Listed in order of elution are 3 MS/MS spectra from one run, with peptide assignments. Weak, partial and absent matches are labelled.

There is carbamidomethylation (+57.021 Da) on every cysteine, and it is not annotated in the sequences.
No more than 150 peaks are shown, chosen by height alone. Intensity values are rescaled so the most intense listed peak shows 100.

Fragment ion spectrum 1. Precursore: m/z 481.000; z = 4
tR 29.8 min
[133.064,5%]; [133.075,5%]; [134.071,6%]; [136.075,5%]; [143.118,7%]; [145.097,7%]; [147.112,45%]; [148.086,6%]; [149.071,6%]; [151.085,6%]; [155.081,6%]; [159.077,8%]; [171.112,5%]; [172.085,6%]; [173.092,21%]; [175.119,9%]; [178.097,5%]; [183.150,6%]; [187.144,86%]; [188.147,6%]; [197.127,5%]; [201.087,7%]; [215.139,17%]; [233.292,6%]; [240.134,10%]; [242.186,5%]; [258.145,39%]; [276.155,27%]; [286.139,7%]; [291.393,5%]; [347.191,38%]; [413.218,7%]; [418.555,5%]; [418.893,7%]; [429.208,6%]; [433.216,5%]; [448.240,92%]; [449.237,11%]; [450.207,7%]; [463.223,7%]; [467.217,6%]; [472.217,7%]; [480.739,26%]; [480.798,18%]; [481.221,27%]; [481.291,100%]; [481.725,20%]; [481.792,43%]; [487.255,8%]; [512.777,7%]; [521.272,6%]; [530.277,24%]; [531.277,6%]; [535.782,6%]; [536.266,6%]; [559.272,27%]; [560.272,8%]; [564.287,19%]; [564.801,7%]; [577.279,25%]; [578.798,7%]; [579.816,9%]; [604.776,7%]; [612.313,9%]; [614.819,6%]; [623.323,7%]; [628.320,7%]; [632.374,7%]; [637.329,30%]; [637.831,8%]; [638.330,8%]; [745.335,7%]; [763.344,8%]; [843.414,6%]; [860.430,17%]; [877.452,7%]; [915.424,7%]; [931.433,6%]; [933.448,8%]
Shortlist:
1) (fo)-TLKGETTTKAVDAETAEK (35%)
2) TLKGET(fo)TTKAVDAETAEK (15%)
3) TLKGETT(fo)TKAVDAETAEK (15%)
4) TLKGETTT(fo)KAVDAETAEK (15%)
Too few site-determining ions to place the modification firmly.
Source protein: Immunoglobulin G-binding protein G (spg, P06654)
Species: Streptococcus sp.
Observed mass: 1919.971 Da
Fragment assignments for the leading candidate: 143.118 [int. AV-CO] | 145.097 [int. TA-CO] | 147.112 [y1] | 155.081 [int. TA-H2O] | 171.112 [int. AV] | 173.092 [int. TA] | 201.087 [int. AE] | 215.139 [a2] | 242.186 [int. LK] | 258.145 [y2-H2O] | 276.155 [y2] | 286.139 [int. AVD] | 347.191 [y3] | 448.240 [y4] | 559.272 [y5-H2O] | 560.272 [y5-H2O isotope] | 577.279 [y5] | 579.816 [b11++] | 623.323 [y12-H2O++] | 628.320 [b12-H2O++] | 637.329 [b12++] | 637.831 [b12++ isotope] | 638.330 [b12++ 2nd isotope] | 745.335 [y7-H2O] | 763.344 [y7] | 843.414 [b8-NH3] | 860.430 [b8] | 933.448 [y9]

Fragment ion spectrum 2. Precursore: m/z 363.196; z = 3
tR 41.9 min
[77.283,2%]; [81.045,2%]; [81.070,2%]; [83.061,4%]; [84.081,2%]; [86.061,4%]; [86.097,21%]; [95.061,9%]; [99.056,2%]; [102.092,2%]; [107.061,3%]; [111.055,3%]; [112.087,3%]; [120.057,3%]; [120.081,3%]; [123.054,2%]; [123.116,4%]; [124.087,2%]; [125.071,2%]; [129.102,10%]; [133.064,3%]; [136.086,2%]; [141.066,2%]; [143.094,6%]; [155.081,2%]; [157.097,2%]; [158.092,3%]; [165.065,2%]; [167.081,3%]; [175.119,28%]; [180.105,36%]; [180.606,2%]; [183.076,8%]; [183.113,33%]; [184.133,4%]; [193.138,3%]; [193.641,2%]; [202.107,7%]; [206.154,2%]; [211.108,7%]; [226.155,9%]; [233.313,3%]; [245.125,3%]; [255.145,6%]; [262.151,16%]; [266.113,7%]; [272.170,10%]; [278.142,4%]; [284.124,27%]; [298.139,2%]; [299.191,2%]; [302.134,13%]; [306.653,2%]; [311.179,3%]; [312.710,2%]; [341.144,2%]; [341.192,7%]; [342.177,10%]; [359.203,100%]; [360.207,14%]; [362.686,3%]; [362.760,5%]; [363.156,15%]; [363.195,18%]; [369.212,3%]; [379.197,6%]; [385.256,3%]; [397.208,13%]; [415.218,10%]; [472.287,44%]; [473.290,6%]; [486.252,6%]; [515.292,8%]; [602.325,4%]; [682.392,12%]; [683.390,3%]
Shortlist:
1) (ac)-ASTLASGVPSR (90%)
Modified residues: acetylation on the N-terminus
Observed mass: 1086.566 Da
Fragment assignments: 86.061 [a1] | 86.097 [imm(L/I)] | 112.087 [imm(R-NH3)] | 129.102 [int. GV-CO] | 157.097 [int. GV] | 158.092 [y1-NH3] | 175.119 [y1] | 180.105 [y3++] | 180.606 [y3++ isotope] | 183.076 [b2-H2O] | 245.125 [y2-NH3] | 262.151 [y2] | 284.124 [b3-H2O] | 302.134 [b3] | 341.192 [y3-H2O] | 342.177 [y3-NH3] | 359.203 [y3] | 360.207 [y3 isotope] | 363.195 [precursor+++] | 397.208 [b4-H2O] | 415.218 [b4] | 486.252 [b5] | 515.292 [y5] | 602.325 [y6]

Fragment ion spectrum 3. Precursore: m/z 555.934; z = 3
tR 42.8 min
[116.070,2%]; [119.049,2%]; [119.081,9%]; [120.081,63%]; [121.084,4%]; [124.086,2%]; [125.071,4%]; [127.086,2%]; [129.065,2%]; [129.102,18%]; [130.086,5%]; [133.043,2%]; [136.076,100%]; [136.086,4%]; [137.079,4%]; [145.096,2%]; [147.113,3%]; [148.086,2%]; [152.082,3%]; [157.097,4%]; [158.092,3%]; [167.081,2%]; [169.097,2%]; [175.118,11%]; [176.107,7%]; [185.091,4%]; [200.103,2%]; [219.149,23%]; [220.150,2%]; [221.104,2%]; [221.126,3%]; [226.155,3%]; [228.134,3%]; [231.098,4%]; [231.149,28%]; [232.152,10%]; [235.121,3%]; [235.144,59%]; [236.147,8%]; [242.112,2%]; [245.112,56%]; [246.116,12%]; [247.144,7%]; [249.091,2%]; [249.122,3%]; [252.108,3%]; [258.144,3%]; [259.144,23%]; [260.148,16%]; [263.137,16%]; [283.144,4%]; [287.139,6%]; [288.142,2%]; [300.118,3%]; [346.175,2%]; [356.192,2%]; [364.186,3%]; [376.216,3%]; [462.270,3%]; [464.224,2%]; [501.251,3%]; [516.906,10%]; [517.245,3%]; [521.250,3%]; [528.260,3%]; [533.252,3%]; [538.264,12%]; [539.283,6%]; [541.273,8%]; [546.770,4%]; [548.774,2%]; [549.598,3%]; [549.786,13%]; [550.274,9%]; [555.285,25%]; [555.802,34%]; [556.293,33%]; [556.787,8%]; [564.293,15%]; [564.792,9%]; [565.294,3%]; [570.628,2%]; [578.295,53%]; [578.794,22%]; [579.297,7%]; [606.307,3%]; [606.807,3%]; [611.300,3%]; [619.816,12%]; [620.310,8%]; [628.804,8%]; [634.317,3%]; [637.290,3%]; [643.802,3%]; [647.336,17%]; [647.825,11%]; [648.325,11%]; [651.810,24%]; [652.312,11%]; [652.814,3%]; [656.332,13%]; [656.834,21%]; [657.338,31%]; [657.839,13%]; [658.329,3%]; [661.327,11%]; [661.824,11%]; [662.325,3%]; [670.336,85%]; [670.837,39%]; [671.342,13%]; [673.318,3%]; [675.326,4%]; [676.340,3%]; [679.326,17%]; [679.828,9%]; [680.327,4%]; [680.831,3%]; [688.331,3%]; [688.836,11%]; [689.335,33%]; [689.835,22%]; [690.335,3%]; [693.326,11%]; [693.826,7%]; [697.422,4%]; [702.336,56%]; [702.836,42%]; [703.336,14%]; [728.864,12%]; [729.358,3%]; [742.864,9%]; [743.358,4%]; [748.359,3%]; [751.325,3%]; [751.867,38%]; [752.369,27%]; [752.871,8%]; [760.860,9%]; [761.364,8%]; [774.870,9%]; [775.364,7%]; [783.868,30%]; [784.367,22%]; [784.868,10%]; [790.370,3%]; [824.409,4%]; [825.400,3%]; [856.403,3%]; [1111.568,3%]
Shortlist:
1) VYTM(ox)GPPREELSS(fo)R (35%)
2) VYTM(ox)GPPREELS(fo)SR (25%)
Too few site-determining ions to place the modification firmly.
Observed mass: 1664.780 Da
Fragment assignments for the leading candidate: 136.076 [imm(Y)] | 137.079 [imm(Y) isotope] | 158.092 [y1-NH3] | 175.118 [y1] | 235.144 [a2] | 236.147 [a2 isotope] | 263.137 [b2] | 346.175 [b3-H2O] | 364.186 [b3] | 501.251 [y8++] | 541.273 [y9-NH3++] | 549.786 [y9++] | 578.295 [y10++] | 578.794 [y10++ isotope] | 579.297 [y10++ 2nd isotope] | 619.816 [y11-CH4SO++] | 651.810 [y11++] | 652.312 [y11++ isotope] | 652.814 [y11++ 2nd isotope] | 670.336 [y12-CH4SO++] | 670.837 [y12-CH4SO++ isotope] | 671.342 [y12-CH4SO++ 2nd isotope] | 688.836 [b12++] | 693.326 [y12-H2O++] | 693.826 [y12-H2O++ isotope] | 702.336 [y12++] | 702.836 [y12++ isotope] | 703.336 [y12++ 2nd isotope] | 748.359 [y6] | 751.867 [y13-CH4SO++] | 752.369 [y13-CH4SO++ isotope] | 752.871 [y13-CH4SO++ 2nd isotope] | 774.870 [y13-H2O++] | 783.868 [y13++] | 784.367 [y13++ isotope] | 784.868 [y13++ 2nd isotope]

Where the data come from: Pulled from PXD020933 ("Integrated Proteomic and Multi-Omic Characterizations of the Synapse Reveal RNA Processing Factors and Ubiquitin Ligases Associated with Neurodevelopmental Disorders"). Species in the dataset: Homo sapiens and Mus musculus. The study maps the composition of the excitatory synapse by proteomics of postsynaptic density (PSD) preparations from human iPSC-derived induced neurons and third-trimester fetal human cortex. It also maps the interactors of the neurodevelopmental disorder proteins CUL3 and DDX3X by immunoprecipitation from adult mouse cortex, with IgG as control. Recorded for this sample: material: cortex; genotype: wild type; treatment: control IgG immunoprecipitation; time: adult; extract: immunoprecipitate. Protein cleavage by trypsin. Mass spectrometer Q Exactive, fragmentation HCD.